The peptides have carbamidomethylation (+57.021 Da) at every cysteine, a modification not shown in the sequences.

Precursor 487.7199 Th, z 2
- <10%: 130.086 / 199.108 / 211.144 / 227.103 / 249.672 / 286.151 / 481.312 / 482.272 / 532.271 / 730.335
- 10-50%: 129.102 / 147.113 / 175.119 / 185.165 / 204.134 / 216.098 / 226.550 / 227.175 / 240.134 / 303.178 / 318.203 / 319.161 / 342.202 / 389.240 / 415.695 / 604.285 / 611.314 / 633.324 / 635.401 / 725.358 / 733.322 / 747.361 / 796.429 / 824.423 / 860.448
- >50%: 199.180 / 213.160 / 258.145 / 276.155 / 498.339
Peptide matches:
* SGPEWDQR - strong
Mods: none
Theoretical neutral mass: 973.4254 Da
Cleavages seen: 5 of 7
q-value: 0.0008
Residues whose order the peaks leave open: S1-G2, W5-D6
Ion assignments: 303.178 y2; 175.119 y1; 604.285 y4; 733.322 y5; 415.695 y6^2; 286.151 y2-NH3
Likely also present: LLNTNVDGK (2+, m/z 487.27): 147.113 y1; 204.134 y2; 227.175 b2; 319.161 y3; 532.271 y5; 633.324 y6; 747.361 y7; 860.448 y8

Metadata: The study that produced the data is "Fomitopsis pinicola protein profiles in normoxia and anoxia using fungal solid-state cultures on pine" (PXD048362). The specimen is from Fomitopsis pinicola. Proteins were cut into peptides with trypsin. Mass spectrometer: Orbitrap Exploris 480.